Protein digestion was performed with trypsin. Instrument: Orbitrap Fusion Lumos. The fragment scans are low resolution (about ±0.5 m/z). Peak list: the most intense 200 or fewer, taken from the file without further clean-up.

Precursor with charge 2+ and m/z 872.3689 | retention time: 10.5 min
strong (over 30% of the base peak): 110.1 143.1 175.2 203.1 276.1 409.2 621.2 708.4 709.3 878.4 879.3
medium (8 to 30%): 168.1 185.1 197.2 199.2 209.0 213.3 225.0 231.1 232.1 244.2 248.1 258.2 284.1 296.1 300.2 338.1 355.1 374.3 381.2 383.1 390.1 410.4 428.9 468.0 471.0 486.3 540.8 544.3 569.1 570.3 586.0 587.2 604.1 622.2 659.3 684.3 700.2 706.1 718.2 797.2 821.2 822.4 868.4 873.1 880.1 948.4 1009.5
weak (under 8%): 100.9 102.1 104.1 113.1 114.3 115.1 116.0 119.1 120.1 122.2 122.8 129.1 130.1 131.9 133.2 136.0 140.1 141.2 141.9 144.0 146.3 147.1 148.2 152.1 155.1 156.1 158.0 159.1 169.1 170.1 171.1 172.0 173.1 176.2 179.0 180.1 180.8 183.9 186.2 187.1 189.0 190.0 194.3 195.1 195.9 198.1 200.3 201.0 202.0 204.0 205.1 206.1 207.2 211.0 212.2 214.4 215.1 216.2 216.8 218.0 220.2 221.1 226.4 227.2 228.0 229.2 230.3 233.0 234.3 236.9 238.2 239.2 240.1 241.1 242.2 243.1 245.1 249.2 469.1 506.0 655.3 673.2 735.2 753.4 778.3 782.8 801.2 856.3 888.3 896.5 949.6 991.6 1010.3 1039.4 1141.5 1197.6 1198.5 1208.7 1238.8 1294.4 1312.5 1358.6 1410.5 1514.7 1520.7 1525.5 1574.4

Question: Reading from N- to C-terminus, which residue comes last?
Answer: Residue: arginine (R).

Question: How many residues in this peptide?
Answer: The peptide has 16 residues.

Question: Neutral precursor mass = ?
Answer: It is 1742.723 Da, since (m/z − 1.00728) × 2 gives that value.

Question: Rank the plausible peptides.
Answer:
  TESDNGMMGLSPDAYR, 99%

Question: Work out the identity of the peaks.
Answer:
mz,ion
175.2,y1
338.1,y2
409.2,y3
621.2,y5
708.4,y6
821.2,y7
878.4,y8
1009.5,y9
231.1,b2
604.1,b6
735.2,b7
158.0,y1-NH3
300.2,b3-H2O
587.2,b6-NH3
718.2,b7-NH3
203.1,a2
104.1,imm(M)
136.0,imm(Y)
410.4,y3 isotope
1010.3,y9 isotope